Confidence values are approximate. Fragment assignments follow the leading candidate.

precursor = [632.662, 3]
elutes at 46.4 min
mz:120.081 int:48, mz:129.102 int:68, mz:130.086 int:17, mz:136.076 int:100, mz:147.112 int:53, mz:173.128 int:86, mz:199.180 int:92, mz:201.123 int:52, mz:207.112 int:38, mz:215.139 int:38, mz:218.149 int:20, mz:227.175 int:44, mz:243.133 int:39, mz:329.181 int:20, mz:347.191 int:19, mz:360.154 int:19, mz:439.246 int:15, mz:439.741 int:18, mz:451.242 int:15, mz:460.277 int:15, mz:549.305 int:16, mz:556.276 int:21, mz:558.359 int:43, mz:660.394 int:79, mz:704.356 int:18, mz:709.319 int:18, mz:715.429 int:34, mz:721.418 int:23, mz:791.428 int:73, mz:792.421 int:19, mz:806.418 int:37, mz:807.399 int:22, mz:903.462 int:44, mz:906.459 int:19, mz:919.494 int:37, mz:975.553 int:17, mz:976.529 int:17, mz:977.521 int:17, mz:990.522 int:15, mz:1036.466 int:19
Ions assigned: y1+ +K at 147.112; y2+ +A at 218.149; y3+ +E at 347.191; y4+ +I at 460.277; y6+ +SL at 660.394; y7+ +M at 791.428; y8+ +Q at 919.494; y9+ +A at 990.522; b2+ +IL at 227.175; b7+ at 807.399; b8+ +V at 906.459; b9+ +A at 977.521; y1-H2O+ at 129.102; y1-NH3+ at 130.086; y2-NH3+ at 201.123; y3-H2O+ at 329.181; y8-H2O++ at 451.242; a2+ at 199.180; internal LE-CO at 215.139; internal LE at 243.133
Candidate sequences:
* ILEAHQN(deam)VAQMSLIEAK (0.50)
* ILEAHQ(deam)NVAQMSLIEAK (0.35)
* ILEAHQNVAQMSLIEAK picked at isotope +1 (0.05)
Protein's organism: Homo sapiens
Neutral mass: 1894.964 Da

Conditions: organism=Homo sapiens. Digestion: trypsin. Ion dissociation was performed by HCD.